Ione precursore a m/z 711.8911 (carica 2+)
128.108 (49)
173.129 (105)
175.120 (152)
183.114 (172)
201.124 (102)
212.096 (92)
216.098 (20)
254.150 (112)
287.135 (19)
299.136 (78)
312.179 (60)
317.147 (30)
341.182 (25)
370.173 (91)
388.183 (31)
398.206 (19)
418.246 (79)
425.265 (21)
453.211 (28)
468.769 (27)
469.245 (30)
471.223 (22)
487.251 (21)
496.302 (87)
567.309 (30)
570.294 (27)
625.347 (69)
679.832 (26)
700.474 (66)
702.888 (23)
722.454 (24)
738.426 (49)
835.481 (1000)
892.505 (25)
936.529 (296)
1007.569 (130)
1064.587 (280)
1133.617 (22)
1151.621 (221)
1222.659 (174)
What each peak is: 175.120 = y1, 312.179 = y2, 425.265 = y3, 496.302 = y4, 625.347 = y5, 738.426 = y6, 835.481 = y7, 418.246 = y7 2+, 936.529 = y8, 468.769 = y8 2+, 1007.569 = y9, 1064.587 = y10, 1151.621 = y11, 1222.659 = y12, 201.124 = b2, 487.251 = b6, 1133.617 = y11-H2O, 567.309 = y11-H2O 2+, 183.114 = b2-H2O, 254.150 = b3-H2O, 341.182 = b4-H2O, 398.206 = b5-H2O, 469.245 = b6-H2O, 570.294 = b7-H2O, 173.129 = a2, 702.888 = prec-H2O 2+, 216.098 = int(ASG), 287.135 = int(ASGA), 317.147 = int(TASG)
Proposed peptides:
1) VTASGATPLEAIHR (confidence 99%)
Formula: C61H103N19O20
Mass error: +3.5 ppm
Bonds covered: 12 of 13
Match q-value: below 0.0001
From protein: Pyruvate carboxylase (pyc, Q57BA2)
Position in protein: 410-423
Protein's organism: Brucella abortus
Observed mass: 1421.768 Da
Stretches of unproven order: V1-T2

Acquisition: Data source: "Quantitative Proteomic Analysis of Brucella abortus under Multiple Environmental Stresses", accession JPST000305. This sample is of Brucella abortus origin. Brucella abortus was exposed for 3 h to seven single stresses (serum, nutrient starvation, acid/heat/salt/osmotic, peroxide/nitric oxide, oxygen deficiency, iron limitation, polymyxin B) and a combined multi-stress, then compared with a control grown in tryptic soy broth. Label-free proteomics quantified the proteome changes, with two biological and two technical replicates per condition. Recorded for this sample: strain: 104-M; material: cells. The sample was digested using trypsin. Run on Q Exactive.